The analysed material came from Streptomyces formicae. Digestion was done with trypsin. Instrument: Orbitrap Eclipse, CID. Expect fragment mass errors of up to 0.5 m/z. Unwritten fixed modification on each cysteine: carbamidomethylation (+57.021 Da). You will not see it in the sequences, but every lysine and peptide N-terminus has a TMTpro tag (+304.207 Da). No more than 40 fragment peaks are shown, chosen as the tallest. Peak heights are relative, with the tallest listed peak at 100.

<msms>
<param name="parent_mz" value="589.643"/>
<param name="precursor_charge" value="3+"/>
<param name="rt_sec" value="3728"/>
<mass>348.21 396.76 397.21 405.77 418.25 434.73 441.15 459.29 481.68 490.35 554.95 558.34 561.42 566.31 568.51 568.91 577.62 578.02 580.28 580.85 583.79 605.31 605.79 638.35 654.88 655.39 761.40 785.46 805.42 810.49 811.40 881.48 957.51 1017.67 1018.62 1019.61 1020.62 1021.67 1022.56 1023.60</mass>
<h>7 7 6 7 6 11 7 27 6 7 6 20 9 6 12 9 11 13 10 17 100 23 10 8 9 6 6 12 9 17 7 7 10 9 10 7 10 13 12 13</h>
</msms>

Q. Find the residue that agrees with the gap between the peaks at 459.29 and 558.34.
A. The distance between the peaks is 99.05, which fits the residue mass of valine (V), 99.07.

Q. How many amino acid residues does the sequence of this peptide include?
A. 14 residues.

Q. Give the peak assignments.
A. 348.21 y7++, 396.76 y8-H2O++, 405.77 y8++, 459.29 y5, 558.34 y6, 583.79 precursor-H2O+++, 605.31 b8++, 638.35 b3, 654.88 b9++, 761.40 b12++, 785.46 b4, 810.49 y8, 811.40 y8 13C, 881.48 y9, 957.51 b6

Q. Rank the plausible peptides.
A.
- EFGFTADHVAAAAR	high, 99%

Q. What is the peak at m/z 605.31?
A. m/z 605.31 is due to b8++, that is, the first 8 residues (EFGFTADH), charge 2+.